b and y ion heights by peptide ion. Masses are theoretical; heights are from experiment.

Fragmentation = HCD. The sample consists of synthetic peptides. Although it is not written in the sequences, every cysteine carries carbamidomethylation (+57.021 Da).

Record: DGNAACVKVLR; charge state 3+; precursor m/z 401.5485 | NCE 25
173.06(213) b2
175.12(101) y1
258.19(107) y4²⁺
287.10(113) b3
288.20(121) y2
307.72(84) y5²⁺
358.14(34) b4
387.27(191) y3
387.74(869) y6²⁺
423.25(886) y7²⁺
458.77(1000) y8²⁺
515.37(205) y4
515.79(635) y9²⁺
544.31(189) y10²⁺
614.43(148) y5
774.47(138) y6
845.50(68) y7

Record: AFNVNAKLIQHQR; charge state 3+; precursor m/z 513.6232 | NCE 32
175.12(547) y1
219.11(346) b2
303.18(146) y2
333.16(122) b3
397.74(71) y6²⁺
440.24(238) y3
461.78(177) y7²⁺
497.30(157) y8²⁺
554.32(667) y9²⁺
568.30(396) y4
603.86(428) y10²⁺
660.88(1000) y11²⁺
681.38(346) y5
734.41(162) y12²⁺
745.40(49) b7
794.46(482) y6
858.48(43) b8
922.56(179) y7
993.60(87) y8
1107.64(134) y9

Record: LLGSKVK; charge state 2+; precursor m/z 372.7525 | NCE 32
147.11(139) y1
227.18(223) b2
246.18(107) y2
316.21(58) y6²⁺
374.28(66) y3
461.31(55) y4
518.33(1000) y5
631.41(470) y6

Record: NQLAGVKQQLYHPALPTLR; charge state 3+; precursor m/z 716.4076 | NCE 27
175.12(116) y1
243.11(451) b2
356.19(217) b3
384.24(153) y7²⁺
452.77(136) y8²⁺
486.30(63) y4
583.32(59) b6
690.87(251) b12²⁺
718.90(83) y12²⁺
767.48(1000) y7
782.95(211) y13²⁺
861.00(395) y15²⁺
896.52(565) y16²⁺
904.54(98) y8
953.06(619) y17²⁺
1067.60(88) y9
1243.68(139) b11

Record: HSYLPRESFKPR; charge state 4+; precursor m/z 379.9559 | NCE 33
136.59(46) y2²⁺
175.12(511) y1
225.10(244) b2
255.14(93) y6³⁺
272.17(1000) y2
317.69(26) y5²⁺
377.70(21) b6²⁺
382.21(31) y6²⁺
388.16(126) b3
400.27(104) y3
442.22(49) b7²⁺
460.26(23) y7²⁺
485.74(127) b8²⁺
501.25(51) b4
508.79(350) y8²⁺
559.27(43) b9²⁺
565.33(186) y9²⁺
646.86(28) y10²⁺
970.47(23) b8

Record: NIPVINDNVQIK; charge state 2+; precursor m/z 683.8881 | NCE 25
147.11(13) y1
228.13(84) b2
260.20(9) y2
325.19(7) b3
388.26(7) y3
424.26(11) b4
472.26(6) y8²⁺
487.32(3) y4
521.80(2) y9²⁺
537.34(5) b5
570.32(1000) y10²⁺
601.37(11) y5
626.87(8) y11²⁺
651.38(1) b6
716.39(10) y6
830.44(44) y7
880.45(6) b8
943.52(66) y8
979.52(1) b9
1042.59(13) y9
1107.58(1) b10
1139.64(185) y10
1220.66(1) b11

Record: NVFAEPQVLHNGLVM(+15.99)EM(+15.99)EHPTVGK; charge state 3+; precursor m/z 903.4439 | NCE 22
204.13(51) y2
214.12(555) b2
361.19(355) b3
432.22(193) b4
501.30(112) y5
561.27(273) b5
595.76(36) y10²⁺
638.36(23) y6
787.37(23) y14²⁺
833.42(140) b15²⁺
855.90(40) y15²⁺
912.44(60) y16²⁺
1074.53(1000) y19²⁺
1104.51(58) b19²⁺
1139.05(242) y20²⁺
1174.57(375) y21²⁺
1190.52(35) y10
1248.11(694) y22²⁺

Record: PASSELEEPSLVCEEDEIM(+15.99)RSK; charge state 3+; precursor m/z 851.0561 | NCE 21
147.11(30) y1
169.10(926) b2
234.14(36) y2
256.13(459) b3
343.16(208) b4
390.21(204) y6²⁺
447.72(32) y7²⁺
472.20(670) b5
512.24(38) y8²⁺
537.28(36) y4
576.76(22) y9²⁺
585.29(528) b6
650.37(25) y5
656.78(105) y10²⁺
706.31(30) y11²⁺
714.33(268) b7
762.86(17) y12²⁺
779.41(48) y6
806.37(41) y13²⁺
843.37(395) b8
854.90(1000) y14²⁺
919.42(471) y15²⁺
983.94(819) y16²⁺
1040.48(696) y17²⁺
1105.00(204) y18²⁺
1140.54(51) b11
1148.52(263) y19²⁺
1152.52(32) y9
1192.04(777) y20²⁺
1227.55(201) y21²⁺
1312.55(54) y10

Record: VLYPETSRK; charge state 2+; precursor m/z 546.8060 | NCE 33
147.11(109) y1
213.16(362) b2
303.21(9) y2
310.67(12) y5²⁺
359.20(441) y6²⁺
376.22(23) b3
390.25(9) y3
440.73(233) y7²⁺
473.28(12) b4
491.29(109) y4
602.32(13) b5
620.34(132) y5
717.39(1000) y6
880.45(316) y7
946.50(9) b8
993.54(31) y8

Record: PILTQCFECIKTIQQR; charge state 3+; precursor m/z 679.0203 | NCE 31
175.12(214) y1
211.14(935) b2
303.18(83) y2
324.23(222) b3
387.24(39) y6²⁺
425.28(54) b4
431.24(164) y3
523.79(58) y8²⁺
544.32(126) y4
588.31(58) y9²⁺
645.37(408) y5
661.85(106) y10²⁺
713.37(31) b6
741.86(331) y11²⁺
773.46(271) y6
805.89(275) y12²⁺
856.42(703) y13²⁺
886.55(55) y7
912.96(1000) y14²⁺
969.50(224) y15²⁺
1046.58(105) y8
1175.62(87) y9
1322.69(60) y10
1482.72(45) y11

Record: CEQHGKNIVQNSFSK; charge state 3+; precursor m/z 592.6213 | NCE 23
147.11(208) y1
290.08(210) b2
291.65(99) y5²⁺
370.66(243) b6²⁺
405.21(124) y7²⁺
427.68(206) b7²⁺
484.22(860) b8²⁺
533.76(1000) b9²⁺
582.29(196) y5
597.79(235) b10²⁺
611.33(279) y11²⁺
679.86(209) y12²⁺
710.35(887) y6
740.31(163) b6
743.89(333) y13²⁺
809.42(502) y7
815.38(217) b14²⁺
922.50(133) y8